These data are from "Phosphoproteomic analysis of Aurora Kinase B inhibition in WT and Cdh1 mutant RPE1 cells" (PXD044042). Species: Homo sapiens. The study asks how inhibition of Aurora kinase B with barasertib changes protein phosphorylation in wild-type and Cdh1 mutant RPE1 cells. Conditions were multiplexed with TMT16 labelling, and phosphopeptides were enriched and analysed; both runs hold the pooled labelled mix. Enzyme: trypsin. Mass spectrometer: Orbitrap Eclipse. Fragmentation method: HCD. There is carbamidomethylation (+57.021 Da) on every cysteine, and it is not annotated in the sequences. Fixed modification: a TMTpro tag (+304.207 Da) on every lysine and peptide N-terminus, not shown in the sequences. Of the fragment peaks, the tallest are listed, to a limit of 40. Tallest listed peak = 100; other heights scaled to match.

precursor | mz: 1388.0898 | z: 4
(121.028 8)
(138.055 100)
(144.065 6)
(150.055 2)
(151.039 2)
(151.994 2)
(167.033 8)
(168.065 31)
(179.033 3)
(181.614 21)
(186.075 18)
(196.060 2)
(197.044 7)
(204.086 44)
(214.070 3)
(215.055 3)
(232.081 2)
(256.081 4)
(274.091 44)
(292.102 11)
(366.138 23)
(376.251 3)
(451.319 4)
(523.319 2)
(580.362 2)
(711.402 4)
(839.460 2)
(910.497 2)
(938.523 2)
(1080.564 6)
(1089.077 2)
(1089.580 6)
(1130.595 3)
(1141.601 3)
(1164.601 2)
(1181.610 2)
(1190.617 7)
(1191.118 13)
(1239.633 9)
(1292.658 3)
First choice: AFNSTLPTMAQMEK plus an N-glycan near 3372 Da; its composition is open (prob. 0.90)
Neutral mass: 5548.330 Da
Ions assigned: y1 451.319 | y2 580.362 | y3 711.402 | y4 839.460 | y5 910.497 | y8 1239.633 | b1 376.251 | b2 523.319 | b6 938.523 | HexNAc fragment 138.055 | HexNAc fragment 144.065 | HexNAc-2H2O 168.065 | HexNAc-H2O 186.075 | HexNAc 204.086 | NeuAc-H2O 274.091 | NeuAc 292.102 | HexHexNAc 366.138 | Y0 2+ 1089.077 | Y1 2+ 1190.617 | Y1 2+ iso1 1191.118